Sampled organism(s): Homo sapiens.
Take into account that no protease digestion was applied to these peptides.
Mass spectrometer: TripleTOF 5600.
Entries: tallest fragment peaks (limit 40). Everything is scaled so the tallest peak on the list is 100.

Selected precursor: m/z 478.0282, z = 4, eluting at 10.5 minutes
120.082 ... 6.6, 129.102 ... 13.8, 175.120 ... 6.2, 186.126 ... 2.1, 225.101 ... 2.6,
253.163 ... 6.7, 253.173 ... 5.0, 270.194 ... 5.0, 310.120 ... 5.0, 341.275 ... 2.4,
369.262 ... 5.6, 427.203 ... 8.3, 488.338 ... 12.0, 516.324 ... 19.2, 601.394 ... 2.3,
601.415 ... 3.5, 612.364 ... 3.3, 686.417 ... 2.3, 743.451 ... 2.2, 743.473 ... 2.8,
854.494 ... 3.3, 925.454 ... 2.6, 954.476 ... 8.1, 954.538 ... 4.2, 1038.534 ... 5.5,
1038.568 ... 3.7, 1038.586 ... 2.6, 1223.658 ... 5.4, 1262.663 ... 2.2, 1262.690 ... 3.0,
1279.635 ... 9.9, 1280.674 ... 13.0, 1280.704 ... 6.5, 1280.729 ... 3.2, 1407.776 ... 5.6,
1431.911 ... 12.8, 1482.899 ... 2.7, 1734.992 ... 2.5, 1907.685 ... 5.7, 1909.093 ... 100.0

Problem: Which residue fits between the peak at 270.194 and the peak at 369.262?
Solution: With a residue mass of 99.068, valine (V) matches the gap of 99.068.

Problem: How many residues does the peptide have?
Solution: 16 residues.

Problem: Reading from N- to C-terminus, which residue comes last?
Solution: That is arginine (R).

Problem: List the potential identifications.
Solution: IRVFIGGKINRIDHDR (99%)

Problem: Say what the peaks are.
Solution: 120.082 [imm F] | 175.120 [y(1)+] | 253.163 [b(2)-NH3+] | 270.194 [b(2)+] | 369.262 [b(3)+] | 427.203 [y(3)+] | 516.324 [b(4)+] | 743.451 [b(7)+] | 925.454 [y(7)+] | 1038.534 [y(8)+] | 1223.658 [y(10)+] | 1262.663 [y(11)-H2O+] | 1280.674 [y(11)+] | 1482.899 [b(13)+] | 1734.992 [b(15)+] | 1909.093 [prec+]

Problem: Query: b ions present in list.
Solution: b2, b3, b4, b7, b13 and b15.

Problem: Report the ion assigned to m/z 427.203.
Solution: The ion y(3)+ accounts for m/z 427.203: the last 3 residues (HDR), charge 1+.

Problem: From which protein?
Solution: Solute carrier family 12 member 2 (SLC12A2, P55011), residues 1054 to 1069.

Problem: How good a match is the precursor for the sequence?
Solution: The calculated m/z is 478.0274, so the error is +1.6 ppm.